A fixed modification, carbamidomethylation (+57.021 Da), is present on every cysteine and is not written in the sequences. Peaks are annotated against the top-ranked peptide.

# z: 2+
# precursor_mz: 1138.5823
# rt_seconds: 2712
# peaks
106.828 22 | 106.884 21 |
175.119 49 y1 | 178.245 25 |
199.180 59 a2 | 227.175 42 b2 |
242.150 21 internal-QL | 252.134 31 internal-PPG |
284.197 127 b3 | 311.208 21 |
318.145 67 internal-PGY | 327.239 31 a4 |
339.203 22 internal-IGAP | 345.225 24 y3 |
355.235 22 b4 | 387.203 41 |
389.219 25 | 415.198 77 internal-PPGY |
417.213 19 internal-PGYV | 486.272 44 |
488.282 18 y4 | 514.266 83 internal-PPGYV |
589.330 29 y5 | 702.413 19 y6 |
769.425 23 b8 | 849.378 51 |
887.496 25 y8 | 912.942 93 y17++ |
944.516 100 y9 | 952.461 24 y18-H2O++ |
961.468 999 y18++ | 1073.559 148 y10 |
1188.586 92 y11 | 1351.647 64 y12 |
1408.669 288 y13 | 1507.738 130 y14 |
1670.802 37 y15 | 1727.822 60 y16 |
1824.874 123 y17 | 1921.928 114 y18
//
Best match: LIGAPPGYVGYDEGGQLTE[+14.0157]AVR
Conf.: 90%
Other contenders: none
PTMs: methylation on E19
Theoretical neutral mass: 2275.1485 Da
Mass error: +0.7 ppm
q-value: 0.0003
Protein: Chaperone protein ClpB (clpB, A0A2G9IGD8)
Neutral mass: 2275.150 Da
Order not shown by the fragments: G15-Q16, A20-V21

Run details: Species sampled: Prevotella intermedia ATCC 25611 = DSM 20706. Experimental condition: strain: ATCC 25611. Protease used: trypsin. The instrument was Orbitrap Fusion Lumos, and the fragmentation method was HCD.